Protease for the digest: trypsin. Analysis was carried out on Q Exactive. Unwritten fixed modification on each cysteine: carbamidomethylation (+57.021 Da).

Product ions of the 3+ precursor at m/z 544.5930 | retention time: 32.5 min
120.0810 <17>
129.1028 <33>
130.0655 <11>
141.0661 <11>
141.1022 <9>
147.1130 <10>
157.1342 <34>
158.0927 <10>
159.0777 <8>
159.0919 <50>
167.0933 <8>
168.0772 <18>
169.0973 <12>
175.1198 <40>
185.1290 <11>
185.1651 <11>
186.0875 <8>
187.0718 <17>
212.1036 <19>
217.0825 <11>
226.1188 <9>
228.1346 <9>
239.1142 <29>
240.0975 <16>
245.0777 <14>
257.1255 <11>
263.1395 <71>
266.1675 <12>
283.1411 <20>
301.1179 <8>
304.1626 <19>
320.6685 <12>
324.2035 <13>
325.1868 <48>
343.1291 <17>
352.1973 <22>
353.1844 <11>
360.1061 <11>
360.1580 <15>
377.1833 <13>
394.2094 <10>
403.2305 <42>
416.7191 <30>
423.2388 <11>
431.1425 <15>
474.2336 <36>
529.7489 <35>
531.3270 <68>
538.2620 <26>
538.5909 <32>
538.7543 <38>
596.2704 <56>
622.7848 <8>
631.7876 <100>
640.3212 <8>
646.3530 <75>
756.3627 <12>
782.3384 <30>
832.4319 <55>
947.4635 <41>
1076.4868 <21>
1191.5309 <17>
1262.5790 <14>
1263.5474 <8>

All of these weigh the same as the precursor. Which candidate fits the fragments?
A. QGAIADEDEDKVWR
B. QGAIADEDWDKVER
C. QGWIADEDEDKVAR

Candidate B.

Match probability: 0.99
Peaks accounted for: int(AI-CO) at 157.13; a(2) at 158.09; int(AD-CO) at 159.08; Imm-W at 159.09; b(2)-H2O at 168.08; y(1) at 175.12; int(AI) at 185.13; b(2) at 186.09; int(AD) at 187.07; int(DE-CO) at 217.08; b(3)-H2O at 239.11; b(3)-NH3 at 240.10; int(DE) at 245.08; b(3) at 257.13; y(4)²⁺ at 266.17; y(2) at 304.16; b(4)-H2O at 352.20; b(4)-NH3 at 353.18; int(DED) at 360.11; y(3) at 403.23; y(6)²⁺ at 416.72; b(5)-H2O at 423.24; int(ADED) at 431.14; y(7)²⁺ at 474.23; y(8)-H2O²⁺ at 529.75; y(4) at 531.33; b(6)-H2O at 538.26; precursor-H2O³⁺ at 538.59; y(8)²⁺ at 538.75; y(9)²⁺ at 596.27; y(10)-H2O²⁺ at 622.78; y(10)²⁺ at 631.79; y(5) at 646.35; b(8)-H2O at 782.34; y(6) at 832.43; y(7) at 947.46; y(9) at 1191.53; y(10) at 1262.58